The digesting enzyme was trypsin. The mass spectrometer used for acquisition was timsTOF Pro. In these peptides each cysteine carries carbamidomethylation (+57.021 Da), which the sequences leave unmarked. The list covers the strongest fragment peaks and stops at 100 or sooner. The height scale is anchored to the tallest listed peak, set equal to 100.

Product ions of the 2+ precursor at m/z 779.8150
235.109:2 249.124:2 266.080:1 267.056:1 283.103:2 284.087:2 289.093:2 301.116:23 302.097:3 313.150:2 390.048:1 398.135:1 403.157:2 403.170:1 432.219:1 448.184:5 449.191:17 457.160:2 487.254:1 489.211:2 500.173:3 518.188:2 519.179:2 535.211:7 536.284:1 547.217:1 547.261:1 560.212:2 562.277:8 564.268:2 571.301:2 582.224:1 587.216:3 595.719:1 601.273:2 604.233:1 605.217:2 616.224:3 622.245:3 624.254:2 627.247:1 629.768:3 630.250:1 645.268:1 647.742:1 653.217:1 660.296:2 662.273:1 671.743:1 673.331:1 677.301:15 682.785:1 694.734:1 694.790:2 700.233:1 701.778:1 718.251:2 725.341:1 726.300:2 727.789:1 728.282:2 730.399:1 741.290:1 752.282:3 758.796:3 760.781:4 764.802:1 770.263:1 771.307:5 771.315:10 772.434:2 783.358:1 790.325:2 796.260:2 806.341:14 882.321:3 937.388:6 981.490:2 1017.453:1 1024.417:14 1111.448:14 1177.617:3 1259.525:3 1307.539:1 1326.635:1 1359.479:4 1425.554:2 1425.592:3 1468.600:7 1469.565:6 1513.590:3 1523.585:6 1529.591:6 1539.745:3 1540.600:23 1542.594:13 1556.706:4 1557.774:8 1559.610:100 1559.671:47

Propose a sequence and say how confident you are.
1. NGEFSSMEDICNR, probability 0.99

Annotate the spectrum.
mz,ion
283.103,b3-H2O
284.087,b3-NH3
301.116,b3
448.184,b4
449.191,y3
518.188,b5-NH3
535.211,b5
547.217,y9-H2O++
562.277,y4
604.233,b6-H2O
605.217,b6-NH3
622.245,b6
629.768,y10++
677.301,y5
771.307,prec-NH3++
806.341,y6
882.321,b8
937.388,y7
1024.417,y8
1111.448,y9